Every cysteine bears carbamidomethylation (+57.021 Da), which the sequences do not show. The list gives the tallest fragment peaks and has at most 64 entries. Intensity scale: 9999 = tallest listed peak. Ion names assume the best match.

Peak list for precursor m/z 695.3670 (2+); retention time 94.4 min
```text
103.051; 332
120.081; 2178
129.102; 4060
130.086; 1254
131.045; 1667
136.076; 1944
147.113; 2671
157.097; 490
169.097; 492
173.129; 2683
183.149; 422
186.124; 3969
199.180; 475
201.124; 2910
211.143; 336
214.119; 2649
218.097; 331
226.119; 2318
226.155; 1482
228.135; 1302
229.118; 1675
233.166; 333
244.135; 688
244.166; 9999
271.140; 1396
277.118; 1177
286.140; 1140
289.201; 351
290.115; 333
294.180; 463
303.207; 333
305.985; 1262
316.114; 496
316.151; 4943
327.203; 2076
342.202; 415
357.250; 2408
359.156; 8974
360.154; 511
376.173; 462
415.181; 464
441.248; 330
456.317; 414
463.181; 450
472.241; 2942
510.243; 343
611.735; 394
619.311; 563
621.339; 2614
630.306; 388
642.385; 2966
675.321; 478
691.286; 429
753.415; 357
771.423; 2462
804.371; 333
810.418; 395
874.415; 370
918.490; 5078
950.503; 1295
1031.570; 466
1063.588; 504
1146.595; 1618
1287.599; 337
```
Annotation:
y1 +K 147.113
y2 +P 244.166
y3 +L 357.250
y4 +V 456.317
y6 +GE 642.385
y7 +E 771.423
y8 +F 918.490
y9 +L 1031.570
y10 +D 1146.595
b1 +(carb)-S 131.045
b3 +ID 359.156
b4 +L 472.241
b5 +F 619.311
y1-18 129.102
y1-17 130.086
y2-18 226.155
y7-18 753.415
y11-18(2+) 621.339
b2-18 226.119
a1 103.051
internal-LP-28 183.149
internal-ID-28 201.124
internal-LP 211.143
internal-ID 229.118
internal-FE 277.118
internal-GEV 286.140
internal-EGE 316.114
internal-IDL 342.202
internal-EGEV 415.181
internal-FEGE 463.181
immonium F 120.081
Plausible peptides:
* (carb)-SIDLFEGEVLPK (90%)
Molecular formula: C63H100N14O21
Theoretical neutral mass: 1388.7187 Da
Explained intensity: 67%
Bond coverage: 10 of 11

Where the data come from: Sample origin: Clostridioides difficile 630. Conditions of this sample: strain: 630; material: spores; extract: total spore proteins, urea 8 M. Digest: trypsin. For these measurements the instrument was Q Exactive HF and fragmentation was done by HCD.